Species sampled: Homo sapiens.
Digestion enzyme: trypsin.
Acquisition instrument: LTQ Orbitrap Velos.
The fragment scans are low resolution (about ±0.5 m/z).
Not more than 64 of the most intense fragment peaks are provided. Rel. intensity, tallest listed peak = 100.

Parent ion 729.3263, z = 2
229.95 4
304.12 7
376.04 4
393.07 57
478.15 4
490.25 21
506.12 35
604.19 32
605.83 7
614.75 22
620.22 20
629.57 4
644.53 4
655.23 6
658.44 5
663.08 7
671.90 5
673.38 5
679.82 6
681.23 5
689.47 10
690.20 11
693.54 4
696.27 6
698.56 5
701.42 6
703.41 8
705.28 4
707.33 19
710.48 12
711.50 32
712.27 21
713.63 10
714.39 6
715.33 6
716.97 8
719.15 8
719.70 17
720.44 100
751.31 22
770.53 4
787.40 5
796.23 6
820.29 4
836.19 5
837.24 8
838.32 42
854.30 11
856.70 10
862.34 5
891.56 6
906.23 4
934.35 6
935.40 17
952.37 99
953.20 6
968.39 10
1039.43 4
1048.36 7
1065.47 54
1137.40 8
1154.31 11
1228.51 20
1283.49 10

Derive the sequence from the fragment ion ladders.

The precursor's neutral mass is 1456.638 Da, given m/z 729.3263 and charge 2+.

Reading from the C-terminal end, the y series starts at water plus a proton (19.018):
y2 304.12: +285.10 = maybe E + R, or V + W; order not shown
y3 490.25: +186.13 = W
y4 604.19: +113.94 = N
y5 751.31: +147.12 = F
y6 838.32: +87.01 = S
y7 952.37: +114.05 = N
y8 1065.47: +113.10 = L/I
y9 1228.51: +163.04 = Y
MH+ - last y ion: 229.14 = maybe D + N, or K/Q + T; order not shown

The b ions, taken from the N-terminus, build up from a proton (1.007):
b2 229.95: +228.94 = maybe D + N, or K/Q + T; order not shown
b3 393.07: +163.12 = Y
b4 506.12: +113.05 = L/I
b5 620.22: +114.10 = N
b6 707.33: +87.11 = S
b7 854.30: +146.97 = F
b8 968.39: +114.09 = N
b9 1154.31: +185.92 = W
b10 1283.49: +129.18 = E
End of the b ladder to MH+ - H2O: 156.14 = R

Putting the steps together: <228.94>YLNSFNWER. This is not a full sequence. Each L may be isoleucine.

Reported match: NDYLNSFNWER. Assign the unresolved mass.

228.94 Da is ND, whose residues add up to 229.070.
The peptide's calculated mass is 1456.637 Da.

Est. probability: 0.99
Fragment annotation: y2+ at 304.12 | y3+ at 490.25 | y4+ at 604.19 | y5+ at 751.31 | y6+ at 838.32 | y7+ at 952.37 | y8+ at 1065.47 | y9+ at 1228.51 | y9++ at 614.75 | b2+ at 229.95 | b3+ at 393.07 | b4+ at 506.12 | b5+ at 620.22 | b6+ at 707.33 | b7+ at 854.30 | b8+ at 968.39 | b9+ at 1154.31 | b10+ at 1283.49 | y6-H2O+ at 820.29 | y7-H2O+ at 934.35 | y7-NH3+ at 935.40 | y8-NH3+ at 1048.36 | b3-NH3+ at 376.04 | b6-NH3+ at 690.20 | b7-NH3+ at 837.24 | b9-NH3+ at 1137.40 | a4+ at 478.15 | p-H2O++ at 720.44 | y7+ 13C at 953.20